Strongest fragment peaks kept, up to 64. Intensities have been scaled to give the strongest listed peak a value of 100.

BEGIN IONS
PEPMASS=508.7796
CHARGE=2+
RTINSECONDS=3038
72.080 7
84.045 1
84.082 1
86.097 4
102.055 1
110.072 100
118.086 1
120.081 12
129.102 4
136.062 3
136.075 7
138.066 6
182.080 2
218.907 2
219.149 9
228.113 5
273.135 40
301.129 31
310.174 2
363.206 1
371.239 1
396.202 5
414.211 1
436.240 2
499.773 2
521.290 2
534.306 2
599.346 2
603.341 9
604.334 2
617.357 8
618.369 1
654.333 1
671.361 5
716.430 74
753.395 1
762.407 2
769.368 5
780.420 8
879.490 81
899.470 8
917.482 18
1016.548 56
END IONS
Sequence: HYLTRVEV
Certainty: 98%
Other possibilities: none close
PTMs: none
Chemical formula: C46H73N13O13
Monoisotopic mass: 1015.5451 Da
Bond coverage: 5 of 7
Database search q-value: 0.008
From protein: Protein SET (SET, Q01105)
Position in protein: 118-125
Organism: Homo sapiens
Observed mass: 1015.545 Da
Order not fixed by the main ion series: T4-R5, V6-E7
Assignments: 118.086 y1, 603.341 y5, 716.430 y6, 879.490 y7, 301.129 b2, 414.211 b3, 671.361 b5, 899.470 b7, 396.202 b3-H2O, 654.333 b5-NH3, 753.395 b6-NH3, 273.135 a2, 499.773 precursor-H2O^2, 1016.548 precursor, 371.239 int. LTR, 534.306 int. YLTR, 72.080 immonium V, 84.045 immonium E-H2O, 86.097 immonium L/I, 102.055 immonium E, 110.072 immonium H, 136.075 immonium Y

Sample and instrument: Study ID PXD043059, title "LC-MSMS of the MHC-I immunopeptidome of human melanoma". Organism of origin: Homo sapiens. The sample: extract: MHC class I immunoprecipitated peptides. Peptides analyzed as is, no protease digest. The mass spectrometer was orbitrap.